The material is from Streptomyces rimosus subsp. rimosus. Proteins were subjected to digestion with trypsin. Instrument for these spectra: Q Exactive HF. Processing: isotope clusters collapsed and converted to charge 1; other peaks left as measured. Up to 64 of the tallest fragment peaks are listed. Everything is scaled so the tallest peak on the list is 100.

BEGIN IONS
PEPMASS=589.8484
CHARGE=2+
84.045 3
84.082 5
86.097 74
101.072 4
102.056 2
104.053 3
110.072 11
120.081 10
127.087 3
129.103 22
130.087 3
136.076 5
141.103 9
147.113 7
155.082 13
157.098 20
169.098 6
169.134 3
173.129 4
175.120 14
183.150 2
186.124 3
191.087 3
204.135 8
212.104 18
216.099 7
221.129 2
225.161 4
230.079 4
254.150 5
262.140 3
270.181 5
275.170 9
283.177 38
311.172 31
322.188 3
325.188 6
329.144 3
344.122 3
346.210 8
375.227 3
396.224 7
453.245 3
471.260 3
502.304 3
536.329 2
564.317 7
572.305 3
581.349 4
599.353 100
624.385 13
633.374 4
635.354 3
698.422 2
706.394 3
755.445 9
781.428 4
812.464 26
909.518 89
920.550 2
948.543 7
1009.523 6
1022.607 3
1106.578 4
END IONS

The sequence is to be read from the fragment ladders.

Precursor at m/z 589.8484 and 2+, hence neutral mass 1177.682 Da.

y ladder as read from the C-terminus, with water plus a proton (19.018) as the base:
y1 147.113: +128.095 = K
y2 204.135: +57.022 = G
y3 275.170: +71.035 = A
y4 346.210: +71.040 = A
y(n) 502.304: +156.094 = a gap (could be R, or G + V, in either order)
y(n) 599.353: +97.049 = P
y(n) 698.422: +99.069 = V
y(n) 755.445: +57.023 = G
y(n) 812.464: +57.019 = G
y(n) 909.518: +97.054 = P
y(n) 1022.607: +113.089 = L/I
From the final y ion to the full peptide (MH+): 156.08 = a gap (could be R, or G + V, in either order)

b-ion ladder, read starting at the N-terminus, from a single proton (1.007):
b(n) 157.098: +156.091 = a gap (could be R, or G + V, in either order)
b(n) 270.181: +113.083 = L/I

What the steps support is [156.091]LPGGVP[156.094]AAGK; they leave the rest open. L stands for leucine or isoleucine, which have the same mass.

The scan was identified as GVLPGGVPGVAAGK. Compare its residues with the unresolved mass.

156.091 = GV (calculated 156.090)
156.094 = GV (calculated 156.090)
Peptide mass: 1177.682 Da (calculated).

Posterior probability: 99%
Interpreted peaks:
m/z 84.08: Imm-K-NH3
m/z 86.10: Imm-L/I
m/z 127.09: int(PG-CO)
m/z 129.10: a2
m/z 130.09: y1-NH3
m/z 147.11: y1
m/z 155.08: int(PG)
m/z 157.10: b2
m/z 186.12: y2-H2O
m/z 204.14: y2
m/z 212.10: int(PGG)
m/z 254.15: int(GVP)
m/z 270.18: b3
m/z 275.17: y3
m/z 311.17: int(PGGV)
m/z 325.19: int(LPGG)
m/z 346.21: y4
m/z 396.22: int(PGVAA)
m/z 453.25: int(PGVAAG)
m/z 502.30: y6
m/z 599.35: y7
m/z 698.42: y8
m/z 755.45: y9
m/z 812.46: y10
m/z 909.52: y11
m/z 1022.61: y12